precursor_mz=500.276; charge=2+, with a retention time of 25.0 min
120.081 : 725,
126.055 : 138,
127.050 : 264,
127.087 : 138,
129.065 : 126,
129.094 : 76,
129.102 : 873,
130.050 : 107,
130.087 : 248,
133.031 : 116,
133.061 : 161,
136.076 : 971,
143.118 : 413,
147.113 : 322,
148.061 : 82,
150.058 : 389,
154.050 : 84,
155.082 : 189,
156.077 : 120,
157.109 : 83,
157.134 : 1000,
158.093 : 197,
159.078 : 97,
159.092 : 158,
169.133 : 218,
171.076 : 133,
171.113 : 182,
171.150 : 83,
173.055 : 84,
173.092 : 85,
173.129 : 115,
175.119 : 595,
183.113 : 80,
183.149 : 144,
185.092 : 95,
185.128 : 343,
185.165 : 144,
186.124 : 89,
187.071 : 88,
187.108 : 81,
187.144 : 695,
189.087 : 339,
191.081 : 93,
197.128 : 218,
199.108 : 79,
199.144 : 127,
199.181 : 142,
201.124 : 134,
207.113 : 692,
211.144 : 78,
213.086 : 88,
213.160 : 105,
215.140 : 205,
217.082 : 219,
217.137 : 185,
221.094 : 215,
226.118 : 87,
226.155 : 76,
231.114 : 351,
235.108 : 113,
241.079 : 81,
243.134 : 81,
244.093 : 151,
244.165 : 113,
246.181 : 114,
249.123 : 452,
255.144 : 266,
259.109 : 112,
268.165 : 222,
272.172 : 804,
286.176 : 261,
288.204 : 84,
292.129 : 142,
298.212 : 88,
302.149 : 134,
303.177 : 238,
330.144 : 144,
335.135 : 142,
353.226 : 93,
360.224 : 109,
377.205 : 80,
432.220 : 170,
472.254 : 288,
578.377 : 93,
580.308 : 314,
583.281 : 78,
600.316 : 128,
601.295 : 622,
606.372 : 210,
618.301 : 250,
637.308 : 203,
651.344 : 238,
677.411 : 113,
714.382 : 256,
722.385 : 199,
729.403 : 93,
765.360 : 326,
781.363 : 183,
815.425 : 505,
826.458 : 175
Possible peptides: {"AITIEAEPR": "99%"}
Modifications: none
Chemical formula: C43H74N12O15
Explained intensity: 25%
Bond coverage: 6 of 8
Source protein: NADH dehydrogenase [ubiquinone] iron-sulfur protein 8, mitochondrial (Ndufs8, Q8K3J1)
Protein positions: 127-135
Peak identities: 157.134: a2, 272.172: y2, 601.295: y5, 175.119: y1, 815.425: y7, 185.128: b2, 472.254: y4, 255.144: y2-NH3, 286.176: b3, 714.382: y6, 268.165: b3-H2O, 158.093: y1-NH3, 157.109: y1-H2O, 583.281: y5-H2O

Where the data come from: Sampled organism(s): Mus musculus. Experimental condition: material: kidney mitochondrial membranes; genotype: Ndufs4 knockout (-/-); health: Leigh syndrome model; time: age 4-5 weeks. Cleavage enzyme: trypsin. MS instrument: Q Exactive HF | fragmentation: HCD.